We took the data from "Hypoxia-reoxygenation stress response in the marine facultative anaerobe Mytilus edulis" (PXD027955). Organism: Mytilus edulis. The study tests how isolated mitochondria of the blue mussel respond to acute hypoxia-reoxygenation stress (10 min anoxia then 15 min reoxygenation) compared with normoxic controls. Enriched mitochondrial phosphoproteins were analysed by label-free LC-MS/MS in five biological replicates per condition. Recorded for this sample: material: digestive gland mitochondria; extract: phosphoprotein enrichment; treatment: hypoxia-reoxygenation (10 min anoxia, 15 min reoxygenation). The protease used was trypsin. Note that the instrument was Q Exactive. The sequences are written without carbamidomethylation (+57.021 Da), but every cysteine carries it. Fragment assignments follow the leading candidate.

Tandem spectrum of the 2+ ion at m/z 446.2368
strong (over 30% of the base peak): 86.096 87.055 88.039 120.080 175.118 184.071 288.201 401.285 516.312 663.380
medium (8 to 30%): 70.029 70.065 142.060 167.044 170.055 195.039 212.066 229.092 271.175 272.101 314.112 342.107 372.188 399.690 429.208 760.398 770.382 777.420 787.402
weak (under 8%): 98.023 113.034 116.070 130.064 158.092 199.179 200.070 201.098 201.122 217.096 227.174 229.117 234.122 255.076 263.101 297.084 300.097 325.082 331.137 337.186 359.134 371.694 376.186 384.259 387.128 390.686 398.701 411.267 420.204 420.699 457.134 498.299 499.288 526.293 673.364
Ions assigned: 175.118 = y1+ | 288.201 = y2+ | 401.285 = y3+ | 516.312 = y4+ | 663.380 = y5+ | 777.420 = y6+ | 229.092 = b2+ | 158.092 = y1-NH3+ | 271.175 = y2-NH3+ | 384.259 = y3-NH3+ | 498.299 = y4-H2O+ | 499.288 = y4-NH3+ | 760.398 = y6-NH3+ | 212.066 = b2-NH3+ | 359.134 = b3-NH3+ | 87.055 = a1+ | 201.098 = a2+ | 199.179 = IL-CO internal | 201.122 = DI-CO internal | 227.174 = IL internal | 229.117 = DI internal | 263.101 = FD internal | 376.186 = FDI internal | 86.096 = immonium L/I | 88.039 = immonium D | 120.080 = immonium F
Candidate: NNFDILR 99%
PTMs: none
Theoretical neutral mass: 890.4610 Da
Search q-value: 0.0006
Species: Mytilus edulis
Order not shown by the fragments: none